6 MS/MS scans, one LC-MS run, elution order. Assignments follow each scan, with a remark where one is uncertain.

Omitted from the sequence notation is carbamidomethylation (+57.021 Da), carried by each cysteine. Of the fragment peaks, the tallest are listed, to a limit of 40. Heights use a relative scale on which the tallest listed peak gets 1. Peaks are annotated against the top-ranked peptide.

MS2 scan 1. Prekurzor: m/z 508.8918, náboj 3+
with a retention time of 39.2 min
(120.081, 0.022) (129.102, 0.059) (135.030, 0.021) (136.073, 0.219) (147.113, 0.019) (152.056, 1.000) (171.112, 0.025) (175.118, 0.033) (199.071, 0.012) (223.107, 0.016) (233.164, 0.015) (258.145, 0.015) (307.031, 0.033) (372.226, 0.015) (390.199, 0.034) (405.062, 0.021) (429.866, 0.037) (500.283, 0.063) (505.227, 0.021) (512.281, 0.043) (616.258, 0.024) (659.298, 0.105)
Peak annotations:
120.081: imm F
129.102: y1-H2O
136.073: imm Y
147.113: y1
258.145: y2-H2O
372.226: b3-NH3
390.199: y3
500.283: b4-H2O
505.227: y4
616.258: b10-H2O++
659.298: y6-H3PO4
Putative IDs:
1. KFLESYAT[Phospho]DNEK (confidence 35%)
2. KFLES[Phospho]YATDNEK (confidence 35%)
3. KFLESY[Phospho]ATDNEK (confidence 20%)
The site of the modification is ambiguous.
Source protein: Regulator of nonsense transcripts 3B (UPF3B, Q9BZI7) | Protein positions: 162-173

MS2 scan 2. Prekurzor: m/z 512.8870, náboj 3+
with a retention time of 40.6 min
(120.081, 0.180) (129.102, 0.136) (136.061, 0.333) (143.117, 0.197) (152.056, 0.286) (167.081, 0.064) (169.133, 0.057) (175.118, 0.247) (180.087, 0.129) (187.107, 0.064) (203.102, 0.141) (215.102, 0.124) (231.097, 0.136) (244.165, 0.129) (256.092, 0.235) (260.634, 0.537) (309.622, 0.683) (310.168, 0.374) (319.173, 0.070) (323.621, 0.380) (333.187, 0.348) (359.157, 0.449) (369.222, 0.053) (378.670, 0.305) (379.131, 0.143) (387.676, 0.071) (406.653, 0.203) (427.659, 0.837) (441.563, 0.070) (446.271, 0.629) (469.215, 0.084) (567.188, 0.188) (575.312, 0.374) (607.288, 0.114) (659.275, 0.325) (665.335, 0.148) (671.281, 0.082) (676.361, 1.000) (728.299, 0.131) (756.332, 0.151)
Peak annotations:
175.118: y1
333.187: y3
446.271: y4
567.188: b5-H3PO4
575.312: y5
676.361: y6
Putative IDs:
1. SRSS[Phospho]S[Phospho]PVTELASR (confidence 30%)
2. S[Phospho]RSSS[Phospho]PVTELASR (confidence 30%)
3. SRS[Phospho]SS[Phospho]PVTELASR (confidence 20%)
4. S[Phospho]RSS[Phospho]SPVTELASR (confidence 5%)
The site of the modification is ambiguous.
Source protein: Serine/arginine repetitive matrix protein 2 (SRRM2, Q9UQ35) | Protein positions: 1099-1111

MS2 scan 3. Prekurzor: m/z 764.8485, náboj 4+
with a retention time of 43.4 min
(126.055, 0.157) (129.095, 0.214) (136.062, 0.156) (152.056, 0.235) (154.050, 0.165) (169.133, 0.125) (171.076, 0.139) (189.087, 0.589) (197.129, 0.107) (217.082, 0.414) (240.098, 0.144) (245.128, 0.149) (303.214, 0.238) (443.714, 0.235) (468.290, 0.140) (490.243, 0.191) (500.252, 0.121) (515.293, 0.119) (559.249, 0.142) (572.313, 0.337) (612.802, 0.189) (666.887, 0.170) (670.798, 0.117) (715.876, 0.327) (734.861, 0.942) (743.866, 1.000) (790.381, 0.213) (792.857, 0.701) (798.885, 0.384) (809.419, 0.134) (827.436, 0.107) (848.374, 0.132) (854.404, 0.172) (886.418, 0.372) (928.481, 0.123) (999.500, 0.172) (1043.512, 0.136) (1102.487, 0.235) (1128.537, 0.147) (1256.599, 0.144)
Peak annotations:
169.133: internal-PV-CO
189.087: a2
197.129: internal-PV
217.082: b2
245.128: internal-PF
303.214: y2
443.714: b8++
515.293: y4
559.249: internal-PFAQD
572.313: y5
670.798: y12++
743.866: y14-H3PO4++
792.857: y14++
827.436: y8-H3PO4
848.374: y15-NH3++
886.418: b8
928.481: y9-H3PO4
1043.512: y10-H3PO4
1102.487: b10
Putative IDs:
1. SEPVKEESSELEQPFAQDTSS[Phospho]VGPDRK (confidence 50%)
2. SEPVKEESSELEQPFAQDTS[Phospho]SVGPDRK (confidence 35%)
The site of the modification is ambiguous.

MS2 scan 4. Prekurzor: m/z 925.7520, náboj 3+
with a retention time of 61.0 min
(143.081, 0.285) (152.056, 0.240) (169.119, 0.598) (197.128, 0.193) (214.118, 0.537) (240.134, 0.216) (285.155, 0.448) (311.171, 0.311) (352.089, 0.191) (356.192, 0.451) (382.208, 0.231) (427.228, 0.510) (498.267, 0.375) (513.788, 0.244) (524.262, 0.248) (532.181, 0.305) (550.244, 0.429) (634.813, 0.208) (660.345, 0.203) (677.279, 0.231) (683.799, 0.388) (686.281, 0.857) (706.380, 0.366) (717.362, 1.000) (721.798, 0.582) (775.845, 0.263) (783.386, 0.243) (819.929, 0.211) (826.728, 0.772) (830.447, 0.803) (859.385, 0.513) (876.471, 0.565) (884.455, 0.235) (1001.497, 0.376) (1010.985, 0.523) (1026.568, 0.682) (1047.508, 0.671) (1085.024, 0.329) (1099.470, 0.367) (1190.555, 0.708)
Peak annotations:
143.081: b2
214.118: b3
240.134: internal-AAP
285.155: b4
352.089: internal-PSS[Phospho]
356.192: b5
427.228: b6
498.267: b7
550.244: y9++
683.799: y12-H3PO4++
706.380: y6
775.845: y14-H3PO4++
783.386: b10-H2O
1001.497: y9-H3PO4
1099.470: y9
Putative IDs:
1. AAAAAAAATMALAAPSS[Phospho]PTPES[Phospho]PTM[Oxidation]LTK (confidence 60%)
2. AAAAAAAATMALAAPSSPT[Phospho]PES[Phospho]PTM[Oxidation]LTK (confidence 15%)
3. AAAAAAAATMALAAPS[Phospho]SPTPES[Phospho]PTM[Oxidation]LTK (confidence 10%)
The site of the modification is ambiguous.
Source protein: Inner centromere protein (INCENP, Q9NQS7) | Protein positions: 127-154

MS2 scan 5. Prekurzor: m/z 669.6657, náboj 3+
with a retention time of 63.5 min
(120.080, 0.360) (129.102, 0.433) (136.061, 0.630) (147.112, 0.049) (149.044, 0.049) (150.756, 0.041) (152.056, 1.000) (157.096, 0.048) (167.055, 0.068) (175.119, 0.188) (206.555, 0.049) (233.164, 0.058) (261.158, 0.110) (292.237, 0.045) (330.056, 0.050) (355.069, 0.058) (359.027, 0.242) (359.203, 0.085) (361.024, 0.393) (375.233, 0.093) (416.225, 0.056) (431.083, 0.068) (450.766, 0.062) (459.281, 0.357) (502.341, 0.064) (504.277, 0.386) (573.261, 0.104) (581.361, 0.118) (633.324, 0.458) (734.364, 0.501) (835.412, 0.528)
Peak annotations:
120.080: imm F
175.119: y1
375.233: y3
502.341: b4
504.277: y4
633.324: y5
734.364: y6
835.412: y7
Putative IDs:
1. KLFIGGLS[Phospho]FETTEESLR (confidence 90%)
Chemical formula: C87H140N21O31P | Calculated mass: 2005.9762 Da | Error: -0.4 ppm | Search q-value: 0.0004 | Source protein: Heterogeneous nuclear ribonucleoproteins A2/B1 (HNRNPA2B1, P22626) | Protein positions: 22-38

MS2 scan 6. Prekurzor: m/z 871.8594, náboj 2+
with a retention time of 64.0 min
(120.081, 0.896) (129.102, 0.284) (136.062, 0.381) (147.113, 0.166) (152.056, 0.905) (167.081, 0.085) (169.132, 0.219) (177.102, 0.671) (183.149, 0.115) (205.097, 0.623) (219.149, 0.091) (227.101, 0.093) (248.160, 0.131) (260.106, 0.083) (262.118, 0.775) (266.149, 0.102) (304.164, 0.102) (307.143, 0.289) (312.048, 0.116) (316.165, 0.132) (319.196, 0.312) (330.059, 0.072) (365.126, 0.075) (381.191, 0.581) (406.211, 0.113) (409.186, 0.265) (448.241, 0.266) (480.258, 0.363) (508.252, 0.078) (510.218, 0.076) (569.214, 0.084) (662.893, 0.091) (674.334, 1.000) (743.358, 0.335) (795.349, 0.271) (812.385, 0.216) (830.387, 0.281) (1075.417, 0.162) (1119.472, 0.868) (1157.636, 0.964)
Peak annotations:
120.081: imm F
129.102: y1-H2O
147.113: y1
177.102: a2
205.097: b2
227.101: internal-PE
248.160: y2
260.106: internal-VC
262.118: b3
304.164: internal-GFV
319.196: y3
381.191: a4
409.186: b4
448.241: y4
480.258: a5
508.252: b5
674.334: y6
743.358: y7-H3PO4
830.387: y8-H3PO4
1075.417: y9
Putative IDs:
1. GFGFVCFSS[Phospho]PEEATK (confidence 95%)
2. GFGFVCFS[Phospho]SPEEATK (confidence 5%)
The site of the modification is ambiguous.
Chemical formula: C75H108N17O27PS | Calculated mass: 1741.7059 Da | Error: -0.9 ppm

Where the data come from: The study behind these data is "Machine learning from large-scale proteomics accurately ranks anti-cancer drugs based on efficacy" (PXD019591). This one is from Homo sapiens. Sample conditions: material: cancer cell line. The digestion used trypsin. Instrument: Q Exactive Plus.